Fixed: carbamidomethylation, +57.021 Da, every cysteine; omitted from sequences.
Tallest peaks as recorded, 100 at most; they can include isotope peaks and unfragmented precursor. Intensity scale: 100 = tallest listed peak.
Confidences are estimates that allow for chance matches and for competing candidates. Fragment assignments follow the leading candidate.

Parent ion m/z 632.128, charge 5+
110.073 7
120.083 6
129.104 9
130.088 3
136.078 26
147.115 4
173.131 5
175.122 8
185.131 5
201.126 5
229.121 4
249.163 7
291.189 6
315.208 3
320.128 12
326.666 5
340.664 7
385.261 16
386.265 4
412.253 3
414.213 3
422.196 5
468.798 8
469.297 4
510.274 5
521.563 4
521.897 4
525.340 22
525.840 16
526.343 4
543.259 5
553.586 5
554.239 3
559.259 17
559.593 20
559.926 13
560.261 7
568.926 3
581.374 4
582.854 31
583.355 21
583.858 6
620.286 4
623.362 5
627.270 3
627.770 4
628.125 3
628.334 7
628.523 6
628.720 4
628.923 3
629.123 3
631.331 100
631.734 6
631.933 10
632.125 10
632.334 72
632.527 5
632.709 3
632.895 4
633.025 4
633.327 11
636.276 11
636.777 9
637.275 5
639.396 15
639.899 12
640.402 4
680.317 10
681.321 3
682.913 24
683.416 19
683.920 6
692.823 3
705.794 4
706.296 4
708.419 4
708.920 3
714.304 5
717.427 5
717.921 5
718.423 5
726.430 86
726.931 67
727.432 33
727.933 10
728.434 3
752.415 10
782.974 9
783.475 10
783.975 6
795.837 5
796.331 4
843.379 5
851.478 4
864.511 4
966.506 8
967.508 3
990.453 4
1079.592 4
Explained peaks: immonium H = 110.073, immonium Y = 136.078, int LS-CO = 173.131, y1 = 175.122, int LS = 201.126, int LD = 229.121, y4²⁺ = 291.189, y6²⁺ = 412.253, y7²⁺ = 468.798, y7²⁺ M+1 = 469.297, y8²⁺ = 525.340, y8²⁺ M+1 = 525.840, y8²⁺ M+2 = 526.343, y4 = 581.374, y9²⁺ = 582.854, y9²⁺ M+1 = 583.355, y9²⁺ M+2 = 583.858, y10²⁺ = 639.396, y10²⁺ M+1 = 639.899, y10²⁺ M+2 = 640.402, y11²⁺ = 682.913, y11²⁺ M+1 = 683.416, y11²⁺ M+2 = 683.920, y12-H2O²⁺ = 717.427, y12²⁺ = 726.430, y12²⁺ M+1 = 726.931, y12²⁺ M+2 = 727.432, y12²⁺ M+3 = 727.933, y13²⁺ = 782.974, y13²⁺ M+1 = 783.475, y13²⁺ M+2 = 783.975, y14²⁺ = 864.511
Rank 1: [Acetyl]-EPSASQAAELRSCYLSSLDLLLEHRLR, 0.90
Modifications: acetylation on the N-terminus
Calculated mass: 3155.6033 Da
Matched intensity: 46%
Cleavages seen: 11 of 26
Source protein: ADP-ribose glycohydrolase MACROD1 (MACROD1, Q9BQ69)
Neutral mass: 3155.604 Da
Order not fixed by the main ion series: E1-C13, L22-E23, H24-L26

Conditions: Sample origin: Homo sapiens. Which fragmentation method? HCD.